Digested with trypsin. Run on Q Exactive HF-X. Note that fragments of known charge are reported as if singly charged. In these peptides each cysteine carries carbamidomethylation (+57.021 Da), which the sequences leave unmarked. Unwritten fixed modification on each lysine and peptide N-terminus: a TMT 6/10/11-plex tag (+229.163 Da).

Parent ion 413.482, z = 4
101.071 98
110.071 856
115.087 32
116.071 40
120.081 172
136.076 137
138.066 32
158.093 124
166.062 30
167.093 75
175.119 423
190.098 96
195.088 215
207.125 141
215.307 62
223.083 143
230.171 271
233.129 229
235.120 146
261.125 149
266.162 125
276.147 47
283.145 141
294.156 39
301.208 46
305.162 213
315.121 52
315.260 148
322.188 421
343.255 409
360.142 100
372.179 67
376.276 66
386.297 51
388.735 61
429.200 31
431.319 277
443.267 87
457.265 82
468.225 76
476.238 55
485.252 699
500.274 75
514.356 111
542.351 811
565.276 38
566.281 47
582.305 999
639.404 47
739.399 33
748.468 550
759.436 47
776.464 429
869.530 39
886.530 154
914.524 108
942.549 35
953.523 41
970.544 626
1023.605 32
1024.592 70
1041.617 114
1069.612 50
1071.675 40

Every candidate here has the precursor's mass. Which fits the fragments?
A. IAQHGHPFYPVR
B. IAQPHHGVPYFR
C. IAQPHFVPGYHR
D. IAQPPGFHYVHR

Choice B, IAQPHHGVPYFR. b and y ions that find a matching peak: 4 for A, 12 for B, 6 for C and 4 for D.

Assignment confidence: 99%
Peak assignments: 582.305 [y4], 110.071 [immonium H], 542.351 [b3], 485.252 [y3], 970.544 [b7], 748.468 [a5], 776.464 [b5], 175.119 [y1], 322.188 [y2], 343.255 [b1], 230.171 [intact tag], 233.129 [internal PY-CO], 195.088 [internal HG], 305.162 [y2-NH3], 120.081 [immonium F], 261.125 [internal PY], 315.260 [a1], 235.120 [internal PH], 207.125 [internal PH-CO], 283.145 [y4-NH3++], 136.076 [immonium Y], 158.093 [y1-NH3], 1041.617 [a8], 514.356 [a3], 101.071 [immonium Q], 457.265 [b6++], 468.225 [y3-NH3], 167.093 [internal HG-CO], 372.179 [internal PHH], 388.735 [b5++], 386.297 [a2], 1069.612 [b8], 639.404 [b4], 759.436 [b5-NH3], 953.523 [b7-NH3], 294.156 [internal HGV], 565.276 [y4-NH3], 942.549 [a7], 429.200 [internal PHHG]